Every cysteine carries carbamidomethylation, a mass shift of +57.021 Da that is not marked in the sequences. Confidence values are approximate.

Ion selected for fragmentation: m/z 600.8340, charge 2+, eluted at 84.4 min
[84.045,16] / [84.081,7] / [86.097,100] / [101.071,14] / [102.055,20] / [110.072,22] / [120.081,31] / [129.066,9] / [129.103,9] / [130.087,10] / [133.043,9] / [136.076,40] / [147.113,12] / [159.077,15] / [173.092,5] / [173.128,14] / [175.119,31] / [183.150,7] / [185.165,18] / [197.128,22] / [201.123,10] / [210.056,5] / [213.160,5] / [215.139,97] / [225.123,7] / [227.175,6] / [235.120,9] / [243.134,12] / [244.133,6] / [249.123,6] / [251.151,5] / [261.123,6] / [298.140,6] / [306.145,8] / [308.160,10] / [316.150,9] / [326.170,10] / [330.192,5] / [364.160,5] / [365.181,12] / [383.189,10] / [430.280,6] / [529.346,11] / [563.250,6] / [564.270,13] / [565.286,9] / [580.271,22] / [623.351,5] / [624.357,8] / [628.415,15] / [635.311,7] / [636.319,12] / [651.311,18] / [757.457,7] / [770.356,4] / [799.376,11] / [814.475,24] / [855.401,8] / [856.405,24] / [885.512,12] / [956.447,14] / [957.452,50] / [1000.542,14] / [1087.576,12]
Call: ISDAGEVVAIAR, 99%
Modifications: none; Calculated mass: 1199.6510 Da; Mass error: +2.0 ppm; Matched intensity: 31%; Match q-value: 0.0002; Protein match: Kettin homolog (ketn-1, V6CLP5); Position in protein: 4161-4172; Species: Caenorhabditis elegans; Measured neutral mass: 1199.653 Da
Explained peaks:
175.12  y1
430.28  y4
529.35  y5
628.42  y6
757.46  y7
814.48  y8
885.51  y9
1000.54  y10
1087.58  y11
201.12  b2
316.15  b3
298.14  b3-H2O
173.13  a2
84.05  Imm-E-H2O
86.10  Imm-L/I
102.06  Imm-E

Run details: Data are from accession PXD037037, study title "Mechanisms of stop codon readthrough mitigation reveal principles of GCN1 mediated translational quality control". Organisms in this study: Caenorhabditis elegans and Homo sapiens. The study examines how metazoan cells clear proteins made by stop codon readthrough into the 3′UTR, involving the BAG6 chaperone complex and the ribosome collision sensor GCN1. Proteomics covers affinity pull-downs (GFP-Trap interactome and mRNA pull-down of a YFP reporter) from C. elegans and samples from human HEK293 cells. Digestion of the proteins employed trypsin. The instrument was Q Exactive HF, and the fragmentation method was HCD.